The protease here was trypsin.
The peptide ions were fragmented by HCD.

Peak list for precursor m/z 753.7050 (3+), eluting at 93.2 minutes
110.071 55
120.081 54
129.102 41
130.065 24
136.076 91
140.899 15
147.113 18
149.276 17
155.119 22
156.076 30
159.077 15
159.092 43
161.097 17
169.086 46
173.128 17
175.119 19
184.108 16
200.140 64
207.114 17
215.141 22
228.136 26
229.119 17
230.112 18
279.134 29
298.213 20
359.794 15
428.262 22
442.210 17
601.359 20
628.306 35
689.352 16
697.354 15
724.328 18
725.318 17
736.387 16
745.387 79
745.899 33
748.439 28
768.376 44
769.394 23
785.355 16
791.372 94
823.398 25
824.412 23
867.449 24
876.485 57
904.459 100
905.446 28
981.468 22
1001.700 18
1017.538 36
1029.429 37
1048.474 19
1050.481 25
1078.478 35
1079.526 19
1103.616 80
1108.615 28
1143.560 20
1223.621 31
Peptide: (cam)-RVEDAYILTC(cam)NVSLEYEK - unlikely, 30%
Annotated peaks:
y1 147.113
y6 768.376
y7 867.449
b4^2 279.134
b5 628.306
b6 791.372
b7 904.459
b8 1017.538
y1-18 129.102
b17-17^2 1048.474
Y immonium 136.076